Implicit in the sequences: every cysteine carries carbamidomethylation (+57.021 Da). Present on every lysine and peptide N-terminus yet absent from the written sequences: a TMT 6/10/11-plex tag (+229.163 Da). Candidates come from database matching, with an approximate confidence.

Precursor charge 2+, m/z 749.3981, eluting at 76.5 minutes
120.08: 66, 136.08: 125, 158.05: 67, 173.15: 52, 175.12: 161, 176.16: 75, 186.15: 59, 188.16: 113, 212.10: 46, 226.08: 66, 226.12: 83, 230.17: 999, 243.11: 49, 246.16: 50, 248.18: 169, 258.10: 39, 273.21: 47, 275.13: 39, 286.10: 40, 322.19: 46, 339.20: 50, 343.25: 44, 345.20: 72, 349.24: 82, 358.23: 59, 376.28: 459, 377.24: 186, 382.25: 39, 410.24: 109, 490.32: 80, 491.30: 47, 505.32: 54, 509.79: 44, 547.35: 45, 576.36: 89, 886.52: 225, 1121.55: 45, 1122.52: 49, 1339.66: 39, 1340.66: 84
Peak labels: {"y1": 376.28, "y2": 491.30, "y8": 1121.55, "b1": 377.24, "b2": 490.32, "b3": 547.35, "b8": 1122.52, "a1": 349.24, "F immonium": 120.08, "tag ion": 230.17}
Top candidate: FLGSDEEDK, probability 99%
Molecular formula: C60[13C]8H106N12[15N]2O23; Theoretical neutral mass: 1496.7764 Da; Precursor error: +3.5 ppm; Explained intensity: 48%; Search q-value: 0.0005; Order not shown by the fragments: S4-E7

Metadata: Species: Mus musculus. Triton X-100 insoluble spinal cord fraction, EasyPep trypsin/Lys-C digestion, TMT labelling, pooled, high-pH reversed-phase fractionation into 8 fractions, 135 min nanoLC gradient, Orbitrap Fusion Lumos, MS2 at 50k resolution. The sample: material: spinal cord, Triton X-100 insoluble fraction; extract: 0.5% Triton X-100 insoluble fraction. Digestion of the proteins employed trypsin. The mass spectrometer was Orbitrap Fusion Lumos.